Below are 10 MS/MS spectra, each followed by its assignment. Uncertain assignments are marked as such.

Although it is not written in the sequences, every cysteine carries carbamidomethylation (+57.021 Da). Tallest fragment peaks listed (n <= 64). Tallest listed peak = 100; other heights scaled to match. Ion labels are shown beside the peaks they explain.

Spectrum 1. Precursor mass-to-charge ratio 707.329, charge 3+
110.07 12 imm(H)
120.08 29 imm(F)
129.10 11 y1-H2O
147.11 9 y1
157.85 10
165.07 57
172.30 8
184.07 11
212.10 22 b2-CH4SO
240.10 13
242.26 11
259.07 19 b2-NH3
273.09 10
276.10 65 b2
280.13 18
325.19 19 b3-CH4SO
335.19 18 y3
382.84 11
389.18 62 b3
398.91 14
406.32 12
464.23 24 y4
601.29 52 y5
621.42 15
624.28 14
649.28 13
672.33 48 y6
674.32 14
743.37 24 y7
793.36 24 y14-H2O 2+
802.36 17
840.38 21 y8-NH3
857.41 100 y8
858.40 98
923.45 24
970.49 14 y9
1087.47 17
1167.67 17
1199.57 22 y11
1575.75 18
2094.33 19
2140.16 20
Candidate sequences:
1. M[Oxidation]QLQEQFDNLNAAHETSK (confidence 0.99)
Bond coverage: 11 of 17 | Residues the ladder does not order: M1-Q2, Q4-F7, D8-N9, T16-S17

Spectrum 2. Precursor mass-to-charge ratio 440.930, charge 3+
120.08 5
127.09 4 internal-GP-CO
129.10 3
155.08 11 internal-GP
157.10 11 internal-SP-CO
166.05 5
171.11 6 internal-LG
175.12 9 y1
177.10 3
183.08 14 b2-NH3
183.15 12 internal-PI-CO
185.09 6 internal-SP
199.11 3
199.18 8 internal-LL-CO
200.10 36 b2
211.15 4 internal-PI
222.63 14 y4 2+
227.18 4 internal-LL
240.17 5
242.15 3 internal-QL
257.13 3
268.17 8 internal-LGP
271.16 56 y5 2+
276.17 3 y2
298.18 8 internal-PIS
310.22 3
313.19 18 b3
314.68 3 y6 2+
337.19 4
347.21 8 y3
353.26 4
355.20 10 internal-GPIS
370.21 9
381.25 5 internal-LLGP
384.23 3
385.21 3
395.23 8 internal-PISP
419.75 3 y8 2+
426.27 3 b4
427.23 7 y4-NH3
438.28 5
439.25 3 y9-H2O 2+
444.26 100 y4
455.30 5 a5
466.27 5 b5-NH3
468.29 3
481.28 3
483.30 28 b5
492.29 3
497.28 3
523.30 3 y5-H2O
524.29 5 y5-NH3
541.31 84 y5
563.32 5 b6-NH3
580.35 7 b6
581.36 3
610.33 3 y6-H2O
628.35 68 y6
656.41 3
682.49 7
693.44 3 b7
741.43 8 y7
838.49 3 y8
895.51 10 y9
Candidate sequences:
1. AQLLGPISPPATR (confidence 0.99)
Bond coverage: 11 of 12 | Residues the ladder does not order: A1-Q2

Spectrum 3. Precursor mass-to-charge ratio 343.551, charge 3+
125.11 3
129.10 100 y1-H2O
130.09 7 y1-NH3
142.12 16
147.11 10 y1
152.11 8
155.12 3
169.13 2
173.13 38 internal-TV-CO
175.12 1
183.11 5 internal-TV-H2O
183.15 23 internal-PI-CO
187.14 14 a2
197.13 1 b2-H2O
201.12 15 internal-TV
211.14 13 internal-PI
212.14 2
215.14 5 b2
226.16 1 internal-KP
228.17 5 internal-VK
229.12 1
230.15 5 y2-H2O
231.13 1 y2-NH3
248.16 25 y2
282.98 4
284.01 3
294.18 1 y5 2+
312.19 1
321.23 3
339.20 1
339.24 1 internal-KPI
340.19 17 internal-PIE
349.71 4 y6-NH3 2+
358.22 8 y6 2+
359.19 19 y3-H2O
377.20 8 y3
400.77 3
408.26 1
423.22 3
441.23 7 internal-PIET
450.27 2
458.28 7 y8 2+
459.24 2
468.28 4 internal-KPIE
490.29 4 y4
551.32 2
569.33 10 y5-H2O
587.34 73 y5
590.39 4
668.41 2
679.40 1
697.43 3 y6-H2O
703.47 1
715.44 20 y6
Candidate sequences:
1. LTVKPIETK (confidence 0.99)
Bond coverage: 8 of 8 | Residues the ladder does not order: none

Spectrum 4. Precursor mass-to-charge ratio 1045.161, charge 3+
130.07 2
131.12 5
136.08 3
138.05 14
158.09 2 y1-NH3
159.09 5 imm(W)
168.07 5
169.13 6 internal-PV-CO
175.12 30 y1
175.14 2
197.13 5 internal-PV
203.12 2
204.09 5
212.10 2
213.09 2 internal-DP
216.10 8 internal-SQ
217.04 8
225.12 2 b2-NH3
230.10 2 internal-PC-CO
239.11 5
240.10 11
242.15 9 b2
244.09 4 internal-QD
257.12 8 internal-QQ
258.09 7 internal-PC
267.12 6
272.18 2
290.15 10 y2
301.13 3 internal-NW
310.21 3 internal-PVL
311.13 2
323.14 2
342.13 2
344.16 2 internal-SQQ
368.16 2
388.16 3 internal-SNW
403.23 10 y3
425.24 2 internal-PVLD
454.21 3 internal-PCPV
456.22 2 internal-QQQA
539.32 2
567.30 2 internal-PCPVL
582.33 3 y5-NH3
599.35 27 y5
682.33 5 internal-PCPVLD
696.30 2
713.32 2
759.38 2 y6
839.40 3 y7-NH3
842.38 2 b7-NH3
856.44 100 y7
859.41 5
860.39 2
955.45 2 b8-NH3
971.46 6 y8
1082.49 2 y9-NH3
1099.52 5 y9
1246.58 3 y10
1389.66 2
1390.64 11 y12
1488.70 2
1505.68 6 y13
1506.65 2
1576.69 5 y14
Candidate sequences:
1. LQETSNWLLSQQQADGSFQDPCPVLDR with an M+1 precursor (confidence 0.75)
2. LQETSN[Deamidated]WLLSQQQADGSFQDPCPVLDR (confidence 0.10)

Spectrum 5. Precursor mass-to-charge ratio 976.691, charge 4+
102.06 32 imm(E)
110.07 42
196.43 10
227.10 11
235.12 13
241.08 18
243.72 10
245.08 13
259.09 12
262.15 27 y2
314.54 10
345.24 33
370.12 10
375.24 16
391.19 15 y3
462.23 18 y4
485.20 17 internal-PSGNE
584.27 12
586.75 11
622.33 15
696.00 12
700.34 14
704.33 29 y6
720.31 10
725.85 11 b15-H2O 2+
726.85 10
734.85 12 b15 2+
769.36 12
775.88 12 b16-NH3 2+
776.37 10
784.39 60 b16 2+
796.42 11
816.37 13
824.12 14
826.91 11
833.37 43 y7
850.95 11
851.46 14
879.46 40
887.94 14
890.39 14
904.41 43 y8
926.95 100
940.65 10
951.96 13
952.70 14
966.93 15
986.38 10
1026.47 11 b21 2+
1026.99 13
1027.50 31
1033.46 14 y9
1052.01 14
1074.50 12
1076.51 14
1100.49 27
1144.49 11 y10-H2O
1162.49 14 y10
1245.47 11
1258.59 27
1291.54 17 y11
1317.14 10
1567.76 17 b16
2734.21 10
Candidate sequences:
1. KAKQEPEVNGGSGDAVPSGNEVSENMEEEAENQAESR with an M+1 precursor (confidence 0.65)
2. KAKQEPEVNGGSGDAVPSGN[Deamidated]EVSENMEEEAENQAESR (confidence 0.20)

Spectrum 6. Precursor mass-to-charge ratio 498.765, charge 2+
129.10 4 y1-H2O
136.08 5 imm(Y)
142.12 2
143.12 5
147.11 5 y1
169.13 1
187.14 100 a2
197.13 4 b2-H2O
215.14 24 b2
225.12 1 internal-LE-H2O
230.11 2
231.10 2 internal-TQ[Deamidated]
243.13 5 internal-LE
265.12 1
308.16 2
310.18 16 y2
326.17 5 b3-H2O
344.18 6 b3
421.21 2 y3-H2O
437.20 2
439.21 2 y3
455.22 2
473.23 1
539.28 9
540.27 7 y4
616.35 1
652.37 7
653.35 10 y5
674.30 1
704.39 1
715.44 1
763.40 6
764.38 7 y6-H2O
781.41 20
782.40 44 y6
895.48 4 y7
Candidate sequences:
1. TLELTQ[Deamidated]YK (confidence 0.99)
Bond coverage: 7 of 7 | Residues the ladder does not order: none

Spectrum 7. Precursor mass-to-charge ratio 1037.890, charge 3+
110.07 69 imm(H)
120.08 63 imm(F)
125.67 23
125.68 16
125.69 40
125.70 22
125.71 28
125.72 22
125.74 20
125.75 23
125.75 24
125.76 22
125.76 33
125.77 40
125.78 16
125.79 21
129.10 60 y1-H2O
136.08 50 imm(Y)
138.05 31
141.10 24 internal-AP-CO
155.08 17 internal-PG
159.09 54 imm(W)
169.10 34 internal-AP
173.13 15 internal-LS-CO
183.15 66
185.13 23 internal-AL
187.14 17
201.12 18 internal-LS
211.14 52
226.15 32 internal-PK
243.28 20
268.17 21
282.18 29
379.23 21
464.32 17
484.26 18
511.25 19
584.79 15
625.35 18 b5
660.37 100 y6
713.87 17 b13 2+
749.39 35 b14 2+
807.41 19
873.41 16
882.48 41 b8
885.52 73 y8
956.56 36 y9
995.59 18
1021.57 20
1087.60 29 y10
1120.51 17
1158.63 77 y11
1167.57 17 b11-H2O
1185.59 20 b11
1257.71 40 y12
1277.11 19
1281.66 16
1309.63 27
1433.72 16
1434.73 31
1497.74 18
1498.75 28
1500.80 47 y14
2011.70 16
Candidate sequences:
1. LFNHLSAVSESIQALGWVAMAPKPGPYVK with an M+1 precursor (confidence 0.90)
Bond coverage: 12 of 28 | Residues the ladder does not order: L1-L5, S6-V8, S9-S11, I12-Q13, G16-W17, P22-K23, P24-K29

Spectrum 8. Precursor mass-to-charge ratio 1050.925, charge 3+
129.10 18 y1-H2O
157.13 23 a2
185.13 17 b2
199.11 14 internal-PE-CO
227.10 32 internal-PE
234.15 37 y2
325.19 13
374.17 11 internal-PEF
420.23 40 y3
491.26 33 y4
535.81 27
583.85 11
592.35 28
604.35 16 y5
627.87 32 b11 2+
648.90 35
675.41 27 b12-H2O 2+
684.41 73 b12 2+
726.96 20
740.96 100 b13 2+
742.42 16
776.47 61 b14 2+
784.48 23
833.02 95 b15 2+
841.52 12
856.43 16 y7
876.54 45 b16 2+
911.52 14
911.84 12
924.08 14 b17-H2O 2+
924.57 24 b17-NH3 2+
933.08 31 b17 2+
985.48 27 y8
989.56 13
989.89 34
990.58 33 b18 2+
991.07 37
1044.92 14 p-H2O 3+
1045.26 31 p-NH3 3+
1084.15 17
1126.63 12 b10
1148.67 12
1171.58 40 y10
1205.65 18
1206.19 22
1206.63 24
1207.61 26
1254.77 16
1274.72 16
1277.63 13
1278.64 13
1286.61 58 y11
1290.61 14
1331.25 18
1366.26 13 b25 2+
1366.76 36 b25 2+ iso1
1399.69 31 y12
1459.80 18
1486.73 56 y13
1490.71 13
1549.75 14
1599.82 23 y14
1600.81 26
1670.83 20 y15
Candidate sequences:
1. LAPEFAKRNVKLIALSIDSVEDHLAWSK (confidence 0.99)
Bond coverage: 16 of 27 | Residues the ladder does not order: L1-A2, P3-V10, S19-V20, D22-H23, S27-K28

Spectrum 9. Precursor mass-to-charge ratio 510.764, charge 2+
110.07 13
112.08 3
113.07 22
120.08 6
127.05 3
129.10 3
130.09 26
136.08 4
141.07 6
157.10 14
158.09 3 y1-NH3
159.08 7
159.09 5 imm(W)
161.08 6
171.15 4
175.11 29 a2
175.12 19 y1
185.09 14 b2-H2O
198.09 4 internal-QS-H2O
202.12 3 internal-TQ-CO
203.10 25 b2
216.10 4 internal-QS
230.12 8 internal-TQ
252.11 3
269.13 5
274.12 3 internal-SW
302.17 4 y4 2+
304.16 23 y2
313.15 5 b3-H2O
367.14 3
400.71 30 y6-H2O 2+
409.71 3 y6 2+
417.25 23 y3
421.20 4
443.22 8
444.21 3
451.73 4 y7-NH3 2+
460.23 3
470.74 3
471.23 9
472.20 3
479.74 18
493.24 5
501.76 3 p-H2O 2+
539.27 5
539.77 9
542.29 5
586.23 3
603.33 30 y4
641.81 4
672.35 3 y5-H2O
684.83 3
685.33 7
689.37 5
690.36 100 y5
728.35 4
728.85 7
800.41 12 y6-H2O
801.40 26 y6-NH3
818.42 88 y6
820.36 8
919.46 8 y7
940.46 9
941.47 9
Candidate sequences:
1. TTQSWIER (confidence 0.99)
Bond coverage: 7 of 7 | Residues the ladder does not order: none

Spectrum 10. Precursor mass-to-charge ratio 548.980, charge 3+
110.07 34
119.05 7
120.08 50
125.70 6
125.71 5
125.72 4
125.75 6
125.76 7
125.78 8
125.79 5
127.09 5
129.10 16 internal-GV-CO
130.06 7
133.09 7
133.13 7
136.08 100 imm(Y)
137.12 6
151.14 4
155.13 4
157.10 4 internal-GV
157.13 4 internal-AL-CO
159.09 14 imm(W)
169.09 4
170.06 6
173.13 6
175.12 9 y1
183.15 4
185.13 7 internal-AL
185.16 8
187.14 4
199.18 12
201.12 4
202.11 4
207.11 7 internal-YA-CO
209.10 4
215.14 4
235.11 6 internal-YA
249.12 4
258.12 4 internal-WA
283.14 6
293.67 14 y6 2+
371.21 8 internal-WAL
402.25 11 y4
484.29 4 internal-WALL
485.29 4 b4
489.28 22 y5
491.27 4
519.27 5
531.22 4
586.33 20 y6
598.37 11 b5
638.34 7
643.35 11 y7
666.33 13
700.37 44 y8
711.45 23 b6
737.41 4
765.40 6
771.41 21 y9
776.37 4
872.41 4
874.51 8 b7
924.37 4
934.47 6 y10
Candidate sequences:
1. KVWALLYAGGPSGVAR (confidence 0.99)
Bond coverage: 10 of 15 | Residues the ladder does not order: K1-A4, G13-A15

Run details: Taxon: Homo sapiens. Digestion enzyme: trypsin. The method of fragmentation was HCD.